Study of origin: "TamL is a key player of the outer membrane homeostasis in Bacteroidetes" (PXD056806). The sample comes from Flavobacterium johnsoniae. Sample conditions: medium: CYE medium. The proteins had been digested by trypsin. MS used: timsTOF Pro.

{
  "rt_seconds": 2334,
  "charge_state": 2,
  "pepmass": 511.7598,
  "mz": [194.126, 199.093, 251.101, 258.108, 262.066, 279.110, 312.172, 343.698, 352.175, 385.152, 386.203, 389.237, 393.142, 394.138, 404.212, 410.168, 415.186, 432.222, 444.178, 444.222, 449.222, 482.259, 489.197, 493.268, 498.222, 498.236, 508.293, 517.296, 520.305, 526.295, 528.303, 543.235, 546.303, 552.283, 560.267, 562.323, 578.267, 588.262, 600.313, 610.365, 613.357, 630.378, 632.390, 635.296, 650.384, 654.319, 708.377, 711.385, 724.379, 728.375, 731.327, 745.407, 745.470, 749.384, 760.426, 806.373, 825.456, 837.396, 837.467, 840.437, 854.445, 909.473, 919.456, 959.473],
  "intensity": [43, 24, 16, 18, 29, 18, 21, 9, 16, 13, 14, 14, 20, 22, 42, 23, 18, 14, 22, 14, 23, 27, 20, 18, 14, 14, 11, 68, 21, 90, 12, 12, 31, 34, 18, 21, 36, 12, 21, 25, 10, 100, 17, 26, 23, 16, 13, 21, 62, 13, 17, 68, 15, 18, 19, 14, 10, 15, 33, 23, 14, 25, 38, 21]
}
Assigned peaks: y3 = 404.21 | y4 = 517.30 | y5 = 630.38 | y6 = 745.41 | b3 = 393.14 | y3-H2O = 386.20 | y5-NH3 = 613.36 | y6-NH3 = 728.38 | b4-NH3 = 489.20 | b6-NH3 = 731.33
Proposed peptide: NYDILEQK
Match probability: 0.99
Other possibilities: -
Modifications: none
Mass error: -2.9 ppm
Share of listed intensity explained: 24%
Backbone bonds with an ion: 4 of 7
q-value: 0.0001
Residues the ladder does not order: N1-Y2, E6-K8